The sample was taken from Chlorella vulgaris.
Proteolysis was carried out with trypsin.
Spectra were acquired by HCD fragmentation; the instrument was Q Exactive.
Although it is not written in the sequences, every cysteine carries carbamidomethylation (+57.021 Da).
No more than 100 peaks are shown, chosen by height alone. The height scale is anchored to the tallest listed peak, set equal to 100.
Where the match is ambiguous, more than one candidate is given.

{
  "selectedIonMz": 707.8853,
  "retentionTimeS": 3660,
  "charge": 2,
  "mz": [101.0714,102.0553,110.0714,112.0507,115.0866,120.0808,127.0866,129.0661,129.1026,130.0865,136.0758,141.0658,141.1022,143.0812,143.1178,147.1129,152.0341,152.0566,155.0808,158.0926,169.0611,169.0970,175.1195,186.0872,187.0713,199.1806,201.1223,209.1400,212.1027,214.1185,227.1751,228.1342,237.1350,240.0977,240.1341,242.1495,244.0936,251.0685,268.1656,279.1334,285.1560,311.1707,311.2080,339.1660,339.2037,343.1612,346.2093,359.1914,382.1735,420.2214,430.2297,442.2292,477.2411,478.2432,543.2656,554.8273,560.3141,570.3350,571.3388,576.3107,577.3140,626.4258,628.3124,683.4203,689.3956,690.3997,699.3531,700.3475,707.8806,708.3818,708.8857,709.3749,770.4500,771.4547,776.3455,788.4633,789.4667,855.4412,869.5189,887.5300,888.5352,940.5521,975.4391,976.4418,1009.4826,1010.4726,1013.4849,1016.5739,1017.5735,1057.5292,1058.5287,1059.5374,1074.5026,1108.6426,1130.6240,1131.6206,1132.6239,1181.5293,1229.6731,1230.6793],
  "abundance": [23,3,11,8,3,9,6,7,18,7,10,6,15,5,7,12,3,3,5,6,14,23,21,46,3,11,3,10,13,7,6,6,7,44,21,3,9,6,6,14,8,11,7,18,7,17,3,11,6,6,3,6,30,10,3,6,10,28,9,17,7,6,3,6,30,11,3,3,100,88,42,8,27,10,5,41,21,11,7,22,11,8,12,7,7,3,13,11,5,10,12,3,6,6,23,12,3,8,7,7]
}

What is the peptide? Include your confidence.
GQVNEVVLVGGSTR 0.99

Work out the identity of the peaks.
[(101.07, "imm(Q)"), (102.06, "imm(E)"), (158.09, "a2"), (169.06, "b2-NH3"), (175.12, "y1"), (186.09, "b2"), (214.12, "int. VGG"), (285.16, "b3"), (343.16, "int. VNE"), (382.17, "b4-NH3"), (420.22, "y4"), (442.23, "int. VNEV"), (477.24, "y5"), (478.24, "y5 13C"), (576.31, "y6"), (577.31, "y6 13C"), (689.40, "y7"), (690.40, "y7 13C"), (770.45, "y8-H2O"), (771.45, "y8-H2O 13C"), (788.46, "y8"), (789.47, "y8 13C"), (869.52, "y9-H2O"), (887.53, "y9"), (888.54, "y9 13C"), (1016.57, "y10"), (1017.57, "y10 13C"), (1130.62, "y11"), (1131.62, "y11 13C"), (1132.62, "y11 13C2"), (1229.67, "y12"), (1230.68, "y12 13C")]

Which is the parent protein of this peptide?
Heat shock protein 70 (D9Q98_002598, A9XHZ1), residues 333 to 346 (not unique: other genes encoding it, 1).

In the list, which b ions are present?
b2 and b3.

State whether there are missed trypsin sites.
No site was missed.

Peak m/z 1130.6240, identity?
m/z 1130.6240: y11, the last 11 residues (NEVVLVGGSTR), charge 1+.